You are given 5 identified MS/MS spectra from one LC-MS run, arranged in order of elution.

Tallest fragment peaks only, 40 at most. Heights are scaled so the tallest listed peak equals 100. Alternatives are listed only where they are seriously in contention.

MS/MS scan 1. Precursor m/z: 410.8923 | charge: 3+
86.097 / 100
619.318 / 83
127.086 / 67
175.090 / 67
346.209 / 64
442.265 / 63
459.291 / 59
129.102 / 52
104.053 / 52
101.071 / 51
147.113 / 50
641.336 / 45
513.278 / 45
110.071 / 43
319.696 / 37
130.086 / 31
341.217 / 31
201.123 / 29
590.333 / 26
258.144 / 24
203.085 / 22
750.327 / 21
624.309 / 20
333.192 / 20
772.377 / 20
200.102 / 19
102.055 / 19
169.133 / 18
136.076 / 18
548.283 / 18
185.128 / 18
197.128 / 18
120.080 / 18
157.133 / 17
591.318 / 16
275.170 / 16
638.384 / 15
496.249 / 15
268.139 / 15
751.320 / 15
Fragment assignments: 86.097 = Imm-L/I, 101.071 = a1, 104.053 = Imm-M, 129.102 = y1-H2O, 130.086 = y1-NH3, 147.113 = y1, 157.133 = internal-IA-CO, 185.128 = internal-IA, 200.102 = internal-AQ, 258.144 = y2-NH3, 268.139 = b2-NH3, 275.170 = y2, 346.209 = y3, 442.265 = y4-NH3, 459.291 = y4, 496.249 = b4-NH3, 513.278 = b4, 590.333 = y5, 624.309 = b5-NH3, 641.336 = b5, 772.377 = b6
Suggested sequence: QRIDQMIAQK, probability 99%
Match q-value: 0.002

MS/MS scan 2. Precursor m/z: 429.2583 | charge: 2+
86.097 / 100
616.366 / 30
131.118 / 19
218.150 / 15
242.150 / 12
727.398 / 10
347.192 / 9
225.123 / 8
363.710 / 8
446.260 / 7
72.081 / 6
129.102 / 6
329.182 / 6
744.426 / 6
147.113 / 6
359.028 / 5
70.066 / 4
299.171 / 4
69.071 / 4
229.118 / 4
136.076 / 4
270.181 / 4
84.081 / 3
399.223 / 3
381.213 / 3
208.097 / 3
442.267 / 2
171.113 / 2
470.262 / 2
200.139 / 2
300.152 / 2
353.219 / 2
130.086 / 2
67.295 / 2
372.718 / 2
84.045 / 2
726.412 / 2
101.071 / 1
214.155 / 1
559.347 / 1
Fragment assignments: 72.081 = Imm-V, 84.045 = Imm-E-H2O, 84.081 = Imm-K-NH3, 86.097 = Imm-L/I, 101.071 = Imm-Q, 129.102 = y1-H2O, 130.086 = y1-NH3, 147.113 = y1, 171.113 = internal-GI, 200.139 = y2-H2O, 214.155 = a2, 218.150 = y2, 225.123 = b2-NH3, 229.118 = internal-VE, 242.150 = b2, 270.181 = internal-GIV, 299.171 = b3, 329.182 = y3-H2O, 347.192 = y3, 363.710 = y7-H2O^2+, 372.718 = y7^2+, 399.223 = internal-GIVE, 446.260 = y4, 559.347 = y5, 616.366 = y6, 726.412 = y7-H2O, 727.398 = y7-NH3, 744.426 = y7
Suggested sequence: IQGIVEAK, probability 99%
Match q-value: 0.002

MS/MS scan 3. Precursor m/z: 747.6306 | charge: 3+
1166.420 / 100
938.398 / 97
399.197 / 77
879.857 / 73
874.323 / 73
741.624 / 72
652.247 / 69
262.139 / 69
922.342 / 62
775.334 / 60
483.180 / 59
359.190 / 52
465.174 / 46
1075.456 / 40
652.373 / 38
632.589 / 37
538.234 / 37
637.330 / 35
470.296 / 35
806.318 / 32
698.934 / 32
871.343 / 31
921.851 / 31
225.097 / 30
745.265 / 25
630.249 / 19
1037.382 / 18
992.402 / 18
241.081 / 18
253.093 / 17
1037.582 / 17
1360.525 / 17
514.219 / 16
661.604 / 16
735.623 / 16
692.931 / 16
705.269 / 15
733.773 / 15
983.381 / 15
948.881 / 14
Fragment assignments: 225.097 = internal-SH, 241.081 = b2-H2O, 253.093 = internal-DH, 262.139 = y2, 399.197 = y3, 465.174 = b4-H2O, 483.180 = b4, 514.219 = y4, 538.234 = y8^2+, 630.249 = b5, 632.589 = y14^3+, 652.247 = b10^2+, 661.604 = y15^3+, 733.773 = b11^2+, 741.624 = precursor-H2O^3+, 745.265 = b6, 775.334 = y6, 806.318 = y12^2+, 871.343 = y13-NH3^2+, 874.323 = b7, 879.857 = y13^2+, 921.851 = b14^2+, 938.398 = y7, 983.381 = y15-NH3^2+, 1037.382 = b8, 1075.456 = y8, 1166.420 = b9
Suggested sequence: [Acetyl]-SESHFDEYEHYNFDHDK, probability 99%
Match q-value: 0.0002

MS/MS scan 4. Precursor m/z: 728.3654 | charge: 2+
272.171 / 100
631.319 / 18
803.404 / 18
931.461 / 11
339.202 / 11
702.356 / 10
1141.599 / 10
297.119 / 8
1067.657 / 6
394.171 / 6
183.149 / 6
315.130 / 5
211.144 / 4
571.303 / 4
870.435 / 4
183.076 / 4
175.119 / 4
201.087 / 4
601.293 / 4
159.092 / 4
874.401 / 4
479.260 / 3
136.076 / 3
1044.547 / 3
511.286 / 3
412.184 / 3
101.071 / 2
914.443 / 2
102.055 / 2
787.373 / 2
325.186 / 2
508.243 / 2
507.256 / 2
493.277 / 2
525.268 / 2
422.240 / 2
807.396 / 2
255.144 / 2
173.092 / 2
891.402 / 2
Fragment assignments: 101.071 = Imm-Q, 173.092 = internal-TA, 175.119 = y1, 255.144 = y2-NH3, 272.171 = y2, 507.256 = y9-H2O^2+, 631.319 = y5, 702.356 = y6, 803.404 = y7, 807.396 = b8-H2O
Suggested sequence: [Gln->pyro-Glu]-QKQGLDTAPFDPR, probability 85%
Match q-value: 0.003

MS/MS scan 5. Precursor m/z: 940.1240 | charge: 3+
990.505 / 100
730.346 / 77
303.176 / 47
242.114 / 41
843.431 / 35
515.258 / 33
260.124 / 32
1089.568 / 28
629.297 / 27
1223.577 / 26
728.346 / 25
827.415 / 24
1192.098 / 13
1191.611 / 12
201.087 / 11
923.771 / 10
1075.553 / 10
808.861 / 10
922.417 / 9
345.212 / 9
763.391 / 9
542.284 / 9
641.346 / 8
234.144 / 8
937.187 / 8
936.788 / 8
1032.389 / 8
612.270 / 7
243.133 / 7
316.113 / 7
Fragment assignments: 242.114 = b3-H2O, 243.133 = internal-EL, 260.124 = b3, 303.176 = y2, 515.258 = y4, 612.270 = y5-NH3, 629.297 = y5, 730.346 = y6, 808.861 = b14^2+, 843.431 = y7, 990.505 = y8, 1089.568 = y9, 1192.098 = b21-H2O^2+, 1223.577 = y20^2+
Suggested sequence: STAISM[Oxidation]FFELDDKDLVFITNPDQR, probability 90%
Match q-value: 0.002

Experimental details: Proteolytic enzyme: trypsin. Acquired on Q Exactive Plus.